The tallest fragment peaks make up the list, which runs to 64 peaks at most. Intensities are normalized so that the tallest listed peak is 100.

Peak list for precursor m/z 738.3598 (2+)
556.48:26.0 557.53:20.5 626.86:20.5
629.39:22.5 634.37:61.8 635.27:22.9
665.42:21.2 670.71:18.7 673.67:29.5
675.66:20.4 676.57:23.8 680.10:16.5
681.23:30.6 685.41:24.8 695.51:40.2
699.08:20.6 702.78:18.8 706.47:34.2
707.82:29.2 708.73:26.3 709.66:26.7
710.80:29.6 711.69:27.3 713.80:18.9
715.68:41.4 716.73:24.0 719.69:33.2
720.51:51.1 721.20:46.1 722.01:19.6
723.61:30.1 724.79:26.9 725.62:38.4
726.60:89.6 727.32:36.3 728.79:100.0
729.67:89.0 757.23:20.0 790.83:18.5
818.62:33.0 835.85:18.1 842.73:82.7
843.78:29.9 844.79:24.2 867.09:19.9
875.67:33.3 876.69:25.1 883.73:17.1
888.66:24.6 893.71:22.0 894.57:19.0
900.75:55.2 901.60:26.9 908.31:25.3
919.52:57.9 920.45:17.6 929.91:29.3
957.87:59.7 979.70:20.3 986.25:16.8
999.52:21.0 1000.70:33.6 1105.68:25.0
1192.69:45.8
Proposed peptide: GLISGEWVSAEDGR
Confidence: 0.99
PTMs: none
Theoretical neutral mass: 1474.7052 Da
Precursor error: -0.1 ppm
Matched intensity: 13%
Measured neutral mass: 1474.705 Da
Explained peaks: 634.37 is y6, 919.52 is y8, 1192.69 is y11, 1000.70 is b10, 1105.68 is y10, 635.27 is y6 isotope, 920.45 is y8 isotope

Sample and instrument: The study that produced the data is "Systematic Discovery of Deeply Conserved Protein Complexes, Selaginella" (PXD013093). Material from Selaginella moellendorffii was analysed. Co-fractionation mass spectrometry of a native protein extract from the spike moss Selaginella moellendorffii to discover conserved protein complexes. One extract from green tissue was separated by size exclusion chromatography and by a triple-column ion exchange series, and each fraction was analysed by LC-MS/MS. Experimental condition: run type: fraction series; material: green tissue; extract: native protein extract, size exclusion chromatography; fraction: SEC fraction 05. Peptides were produced with trypsin as the protease. Tandem mass spectra were obtained on Orbitrap Fusion Lumos. Fragment tolerance: 0.5 m/z.